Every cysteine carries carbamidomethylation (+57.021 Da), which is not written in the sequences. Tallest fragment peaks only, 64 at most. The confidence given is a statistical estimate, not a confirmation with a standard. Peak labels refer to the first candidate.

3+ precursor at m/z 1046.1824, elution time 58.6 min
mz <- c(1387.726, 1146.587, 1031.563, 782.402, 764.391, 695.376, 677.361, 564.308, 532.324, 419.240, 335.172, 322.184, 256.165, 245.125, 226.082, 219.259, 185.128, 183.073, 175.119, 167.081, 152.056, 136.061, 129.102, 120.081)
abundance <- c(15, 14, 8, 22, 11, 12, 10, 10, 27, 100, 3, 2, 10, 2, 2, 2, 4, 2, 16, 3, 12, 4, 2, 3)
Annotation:
| m/z | ion |
|---|---|
| 175.119 | y1+ |
| 322.184 | y2+ |
| 419.240 | y3+ |
| 532.324 | y4+ |
| 1031.563 | y9+ |
| 1146.587 | y10+ |
| 1387.726 | y12+ |
| 695.376 | b7+ |
| 782.402 | b8+ |
| 335.172 | b4-H2O+ |
| 677.361 | b7-H2O+ |
| 764.391 | b8-H2O+ |
| 120.081 | imm(F) |
First choice: PGPTQTLSPNGENNNDIIQDNNGTIIPFR
How sure: 90%
Modifications: none | Chemical formula: C133H210N40O48 | Calculated mass: 3135.5221 Da | Backbone bonds with an ion: 9 of 28 | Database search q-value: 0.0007 | Protein: Microtubule-associated protein RP/EB family member 2 (MAPRE2, Q15555) | Neutral mass: 3135.525 Da

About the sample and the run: This one is from Homo sapiens. The enzyme used for digestion was trypsin. Spectra were acquired on Q Exactive Plus.